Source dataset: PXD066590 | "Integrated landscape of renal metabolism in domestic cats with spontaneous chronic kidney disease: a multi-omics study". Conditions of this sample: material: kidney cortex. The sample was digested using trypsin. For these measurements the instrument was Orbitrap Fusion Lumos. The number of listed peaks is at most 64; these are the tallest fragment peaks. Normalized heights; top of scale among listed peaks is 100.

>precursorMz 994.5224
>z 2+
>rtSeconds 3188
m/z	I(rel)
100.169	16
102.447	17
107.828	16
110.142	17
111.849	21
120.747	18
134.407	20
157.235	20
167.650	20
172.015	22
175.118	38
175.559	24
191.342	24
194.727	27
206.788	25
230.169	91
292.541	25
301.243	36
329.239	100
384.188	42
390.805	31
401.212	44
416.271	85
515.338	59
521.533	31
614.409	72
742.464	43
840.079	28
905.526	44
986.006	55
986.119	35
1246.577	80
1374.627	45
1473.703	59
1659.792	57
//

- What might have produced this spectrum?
  [TMT6plex]-VSVVQYSGPGQQQPER [99%]

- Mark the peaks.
  b1 329.239 | tag ion 230.169 | b2 416.271 | y11 1246.577 | b4 614.409 | b3 515.338 | y13 1473.703 | y15 1659.792 | precursor-NH3(2+) 986.006 | y12 1374.627 | b6 905.526 | y3 401.212 | b5 742.464 | y3-NH3 384.188 | y1 175.118 | a1 301.243